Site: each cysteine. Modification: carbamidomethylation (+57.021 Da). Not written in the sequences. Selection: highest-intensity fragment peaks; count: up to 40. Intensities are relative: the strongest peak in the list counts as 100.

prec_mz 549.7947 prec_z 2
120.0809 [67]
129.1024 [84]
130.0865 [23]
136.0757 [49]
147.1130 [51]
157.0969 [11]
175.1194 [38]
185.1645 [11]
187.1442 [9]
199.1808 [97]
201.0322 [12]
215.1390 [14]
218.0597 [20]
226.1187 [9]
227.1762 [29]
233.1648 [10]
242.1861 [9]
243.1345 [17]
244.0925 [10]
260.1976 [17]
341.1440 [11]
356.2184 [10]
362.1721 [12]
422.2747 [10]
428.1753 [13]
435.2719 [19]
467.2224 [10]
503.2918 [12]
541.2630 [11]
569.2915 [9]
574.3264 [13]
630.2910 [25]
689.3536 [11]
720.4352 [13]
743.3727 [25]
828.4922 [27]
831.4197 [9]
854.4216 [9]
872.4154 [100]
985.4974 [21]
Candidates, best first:
  IIELYYER (firm)
Modifications: none | Elemental formula: C52H79N11O15 | Precursor mass error: -0.8 ppm | Backbone bonds with an ion: 6 of 7 | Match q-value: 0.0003 | Observed mass: 1097.575 Da | Residues the ladder does not order: Y6-E7
Peaks accounted for: 872.4154 is y6; 199.1808 is a2; 136.0757 is Imm-Y; 175.1194 is y1; 227.1762 is b2; 743.3727 is y5; 630.2910 is y4; 985.4974 is y7; 243.1345 is internal-IE; 215.1390 is internal-IE-CO; 356.2184 is b3; 467.2224 is y3

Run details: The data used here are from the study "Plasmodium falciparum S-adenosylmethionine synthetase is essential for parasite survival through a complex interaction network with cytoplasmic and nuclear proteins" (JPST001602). Conditions of this sample: organism: Plasmodium falciparum; strain: NF54; extract: streptavidin pull-down of biotinylated proteins; method: nanoLC-MS/MS Orbitrap Exploris 480 DDA positive mode. The peptides come from proteins digested with trypsin. Precursors were fragmented using HCD.